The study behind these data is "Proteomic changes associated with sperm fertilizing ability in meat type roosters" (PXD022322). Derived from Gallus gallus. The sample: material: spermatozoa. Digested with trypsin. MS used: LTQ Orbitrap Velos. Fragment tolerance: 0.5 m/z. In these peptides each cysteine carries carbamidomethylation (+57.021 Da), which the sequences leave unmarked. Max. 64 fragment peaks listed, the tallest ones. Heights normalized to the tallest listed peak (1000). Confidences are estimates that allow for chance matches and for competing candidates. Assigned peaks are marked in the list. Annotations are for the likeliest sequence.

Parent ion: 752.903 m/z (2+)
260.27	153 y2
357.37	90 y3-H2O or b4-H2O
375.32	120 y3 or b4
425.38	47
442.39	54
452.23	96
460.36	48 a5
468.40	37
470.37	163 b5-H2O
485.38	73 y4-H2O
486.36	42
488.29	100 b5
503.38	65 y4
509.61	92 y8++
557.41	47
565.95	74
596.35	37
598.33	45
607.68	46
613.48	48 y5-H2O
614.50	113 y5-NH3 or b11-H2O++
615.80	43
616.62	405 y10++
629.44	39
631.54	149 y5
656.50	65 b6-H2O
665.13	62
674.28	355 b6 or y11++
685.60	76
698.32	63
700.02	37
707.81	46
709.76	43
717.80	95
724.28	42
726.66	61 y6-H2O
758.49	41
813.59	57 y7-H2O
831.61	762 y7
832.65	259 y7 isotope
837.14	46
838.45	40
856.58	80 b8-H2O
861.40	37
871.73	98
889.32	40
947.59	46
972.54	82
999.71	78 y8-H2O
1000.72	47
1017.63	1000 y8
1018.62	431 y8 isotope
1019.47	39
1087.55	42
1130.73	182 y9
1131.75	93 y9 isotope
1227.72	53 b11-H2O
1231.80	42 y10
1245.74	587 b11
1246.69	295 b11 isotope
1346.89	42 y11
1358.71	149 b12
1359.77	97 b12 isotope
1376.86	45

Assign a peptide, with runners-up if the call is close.
SADTLWSIQKDLK, 0.99

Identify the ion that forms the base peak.
At m/z 1017.63: y8, corresponding to the last 8 residues (WSIQKDLK), charge 1+.